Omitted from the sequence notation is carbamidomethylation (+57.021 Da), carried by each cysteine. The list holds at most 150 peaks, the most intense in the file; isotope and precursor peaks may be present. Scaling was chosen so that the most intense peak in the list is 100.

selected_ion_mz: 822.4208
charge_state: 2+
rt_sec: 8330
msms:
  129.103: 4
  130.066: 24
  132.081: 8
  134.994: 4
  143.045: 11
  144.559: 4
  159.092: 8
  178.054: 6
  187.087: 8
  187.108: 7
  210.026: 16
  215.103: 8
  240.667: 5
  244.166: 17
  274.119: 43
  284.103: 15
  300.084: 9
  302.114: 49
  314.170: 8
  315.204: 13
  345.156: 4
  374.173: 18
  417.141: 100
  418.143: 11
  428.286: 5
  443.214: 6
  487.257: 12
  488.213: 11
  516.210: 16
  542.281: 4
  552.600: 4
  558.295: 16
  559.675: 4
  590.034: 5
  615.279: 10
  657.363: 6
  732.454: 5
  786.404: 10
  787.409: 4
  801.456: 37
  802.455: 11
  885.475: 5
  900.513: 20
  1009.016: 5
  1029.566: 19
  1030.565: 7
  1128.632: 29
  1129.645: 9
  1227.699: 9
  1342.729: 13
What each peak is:
244.166 y2 +PK
315.204 y3 +A
428.286 y4 +L
801.456 y7 +PFE
900.513 y8 +V
1029.566 y9 +E
1128.632 y10 +V
1227.699 y11 +V
1342.729 y12 +D
302.114 b2 +DW
417.141 b3 +D
516.210 b4 +V
615.279 b5 +V
129.103 y1-H2O
284.103 b2-H2O
274.119 a2
488.213 a4
187.108 internal-DV-CO
215.103 internal-DV
314.170 internal-DVV
374.173 internal-PFE
443.214 internal-DVVE
487.257 internal-PFEL
558.295 internal-PFELA
159.092 imm W
418.143 b3 isotope
802.455 y7 isotope
1030.565 y9 isotope
1129.645 y10 isotope
Top candidate: DWDVVEVPFELAPK (99%)
Chemical formula: C78H114N16O23 | Theoretical neutral mass: 1642.8243 Da | Mass error: +1.7 ppm | Matched intensity: 78% | Bonds covered: 9 of 13 | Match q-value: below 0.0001 | Neutral mass: 1642.827 Da | Order not fixed by the main ion series: D1-W2, P8-E10, P13-K14

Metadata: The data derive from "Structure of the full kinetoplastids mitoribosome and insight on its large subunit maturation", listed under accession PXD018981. Species in the dataset: Leishmania tarentolae and Trypanosoma cruzi cruzi. Protease for the digest: trypsin. Which instrument? Q Exactive.